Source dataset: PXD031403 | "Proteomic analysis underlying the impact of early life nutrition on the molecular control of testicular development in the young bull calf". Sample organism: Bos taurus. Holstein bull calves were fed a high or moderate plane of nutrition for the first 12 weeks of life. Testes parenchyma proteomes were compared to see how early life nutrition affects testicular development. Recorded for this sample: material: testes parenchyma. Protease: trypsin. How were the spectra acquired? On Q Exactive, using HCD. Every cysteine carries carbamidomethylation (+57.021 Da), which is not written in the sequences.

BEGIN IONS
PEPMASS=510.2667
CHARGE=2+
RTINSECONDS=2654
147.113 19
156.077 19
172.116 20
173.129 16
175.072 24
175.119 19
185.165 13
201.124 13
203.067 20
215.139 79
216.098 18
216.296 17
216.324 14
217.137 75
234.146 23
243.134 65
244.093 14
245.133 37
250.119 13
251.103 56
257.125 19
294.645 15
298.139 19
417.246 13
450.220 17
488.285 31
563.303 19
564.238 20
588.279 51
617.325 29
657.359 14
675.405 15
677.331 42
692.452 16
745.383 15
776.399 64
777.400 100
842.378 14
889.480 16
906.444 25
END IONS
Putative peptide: LEVDITDSK 99%
Modifications: none | Calculated monoisotopic mass: 1018.5183 Da | Matched intensity: 31% | Cleavages seen: 6 of 8 | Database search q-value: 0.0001 | Organism: Bos taurus | Measured neutral mass: 1018.519 Da
Marked peaks:
147.113  y1
215.139  a2
234.146  y2
243.134  b2
450.220  y4
563.303  y5
777.400  y7
906.444  y8
Probable co-eluting peptide: VGGHAAEYGAEALER (3+, m/z 510.58): y1 175.119, y3 417.246, y4 488.285, y5 617.325, y7 745.383, b9 842.378